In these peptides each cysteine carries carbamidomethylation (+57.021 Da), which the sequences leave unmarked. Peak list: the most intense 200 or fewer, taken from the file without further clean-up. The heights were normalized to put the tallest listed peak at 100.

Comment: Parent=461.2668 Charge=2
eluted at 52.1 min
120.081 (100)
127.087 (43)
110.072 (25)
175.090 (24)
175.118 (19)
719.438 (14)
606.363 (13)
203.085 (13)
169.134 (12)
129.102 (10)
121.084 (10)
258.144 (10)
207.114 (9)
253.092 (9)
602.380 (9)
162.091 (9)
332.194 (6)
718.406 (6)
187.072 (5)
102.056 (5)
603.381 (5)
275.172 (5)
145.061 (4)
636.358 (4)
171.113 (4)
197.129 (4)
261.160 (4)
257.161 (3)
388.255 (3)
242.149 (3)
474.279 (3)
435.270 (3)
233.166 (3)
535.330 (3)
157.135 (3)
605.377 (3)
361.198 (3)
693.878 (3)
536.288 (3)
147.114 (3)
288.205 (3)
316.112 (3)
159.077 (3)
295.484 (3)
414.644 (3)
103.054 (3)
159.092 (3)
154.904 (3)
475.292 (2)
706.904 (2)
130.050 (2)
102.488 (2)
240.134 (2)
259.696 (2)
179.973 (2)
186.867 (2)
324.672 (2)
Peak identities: 147.114 y(1) | 275.172 y(2) | 388.255 y(3) | 535.330 y(4) | 606.363 y(5) | 719.438 y(6) | 203.085 b(2) | 129.102 y(1)-H2O | 257.161 y(2)-H2O | 258.144 y(2)-NH3 | 175.090 a(2) | 233.166 int FL-CO | 242.149 int LQ | 261.160 int FL | 120.081 imm. F | 121.084 imm. F iso1
Peptide call: AMLAFLQK
Certainty: 0.99
Elemental formula: C43H72N10O10S; Calculated mass: 920.5154 Da; Precursor error: +4.0 ppm; Matched intensity: 48%; Backbone bonds with an ion: 6 of 7; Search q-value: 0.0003; Protein's organism: Homo sapiens; Observed mass: 920.519 Da; Residues whose order the peaks leave open: A1-M2

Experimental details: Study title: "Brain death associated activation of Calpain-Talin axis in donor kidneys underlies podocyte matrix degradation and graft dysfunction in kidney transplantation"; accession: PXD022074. The sample derives from Homo sapiens. Sample details: run type: fraction series; material: kidney cortex biopsy, pooled; fraction: gel slice 15. Proteins were proteolysed with trypsin. The mass spectrometer was Q Exactive HF.